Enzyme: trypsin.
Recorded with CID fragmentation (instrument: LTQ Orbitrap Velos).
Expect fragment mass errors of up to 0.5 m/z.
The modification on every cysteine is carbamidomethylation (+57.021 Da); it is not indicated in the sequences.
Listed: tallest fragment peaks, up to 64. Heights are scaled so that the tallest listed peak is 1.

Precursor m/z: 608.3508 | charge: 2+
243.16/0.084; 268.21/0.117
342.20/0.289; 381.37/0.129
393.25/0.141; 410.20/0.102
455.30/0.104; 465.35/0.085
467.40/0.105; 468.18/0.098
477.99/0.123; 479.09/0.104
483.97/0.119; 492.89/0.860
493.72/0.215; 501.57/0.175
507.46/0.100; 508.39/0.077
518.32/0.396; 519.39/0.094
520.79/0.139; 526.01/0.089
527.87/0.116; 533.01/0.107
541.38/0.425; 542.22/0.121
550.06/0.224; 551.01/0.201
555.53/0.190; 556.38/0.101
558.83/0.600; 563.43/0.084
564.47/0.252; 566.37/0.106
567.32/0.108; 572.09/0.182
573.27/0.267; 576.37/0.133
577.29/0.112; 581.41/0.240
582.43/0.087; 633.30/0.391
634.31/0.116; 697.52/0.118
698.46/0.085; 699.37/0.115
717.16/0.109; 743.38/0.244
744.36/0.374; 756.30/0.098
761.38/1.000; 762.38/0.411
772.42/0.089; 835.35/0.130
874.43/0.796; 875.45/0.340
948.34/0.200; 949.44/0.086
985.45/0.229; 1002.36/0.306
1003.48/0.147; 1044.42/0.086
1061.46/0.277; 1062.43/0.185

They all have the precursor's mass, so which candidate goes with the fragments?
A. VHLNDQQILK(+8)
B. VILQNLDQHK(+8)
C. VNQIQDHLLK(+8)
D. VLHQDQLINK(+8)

Option C.

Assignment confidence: confident, 99%
Matched peaks: 268.21 -> y2, 342.20 -> b3, 381.37 -> y6++ or y3, 455.30 -> b4, 492.89 -> y8-H2O++, 518.32 -> y4, 519.39 -> y4 13C, 558.83 -> y9++, 633.30 -> y5, 634.31 -> y5 13C, 743.38 -> y6-H2O, 744.36 -> y6-NH3, 761.38 -> y6, 762.38 -> y6 13C, 835.35 -> b7, 874.43 -> y7, 875.45 -> y7 13C, 948.34 -> b8, 949.44 -> b8 13C, 985.45 -> y8-NH3, 1002.36 -> y8, 1003.48 -> y8 13C, 1044.42 -> b9-NH3, 1061.46 -> b9, 1062.43 -> b9 13C